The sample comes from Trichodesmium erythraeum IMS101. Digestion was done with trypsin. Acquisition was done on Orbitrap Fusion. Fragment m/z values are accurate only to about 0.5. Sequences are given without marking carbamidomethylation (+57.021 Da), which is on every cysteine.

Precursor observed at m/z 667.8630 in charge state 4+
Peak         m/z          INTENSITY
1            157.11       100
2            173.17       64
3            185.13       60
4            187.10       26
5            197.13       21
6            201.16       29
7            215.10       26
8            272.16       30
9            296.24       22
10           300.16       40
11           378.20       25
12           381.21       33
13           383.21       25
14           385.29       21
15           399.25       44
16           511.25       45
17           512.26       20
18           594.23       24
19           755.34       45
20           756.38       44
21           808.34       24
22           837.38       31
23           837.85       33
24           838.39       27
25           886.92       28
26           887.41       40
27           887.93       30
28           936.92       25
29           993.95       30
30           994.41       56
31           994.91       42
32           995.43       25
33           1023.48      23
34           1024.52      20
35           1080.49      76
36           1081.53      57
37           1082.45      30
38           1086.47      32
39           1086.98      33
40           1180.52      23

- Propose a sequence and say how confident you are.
  ALITVAIDVVNQDHVGPGNPFGAHVK
ID confidence: near certain

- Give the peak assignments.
  157.11 a2+
185.13 b2+
378.20 y7++
381.21 b4-H2O+
383.21 y3+
399.25 b4+
511.25 y5+
512.26 y5+ isotope
755.34 y7+
808.34 b24+++
837.85 y16++
887.41 y17++
936.92 y18++
994.41 y19++
1023.48 y10+
1080.49 y11+
1081.53 y11+ isotope
1086.47 y21++

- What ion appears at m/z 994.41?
  m/z 994.41 is labelled y19++, which refers to the last 19 residues (DVVNQDHVGPGNPFGAHVK), charge 2+.

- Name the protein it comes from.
  Carboxymuconolactone decarboxylase (Tery_5022, Q10UZ0), residues 47 to 72.

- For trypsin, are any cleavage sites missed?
  Zero missed sites.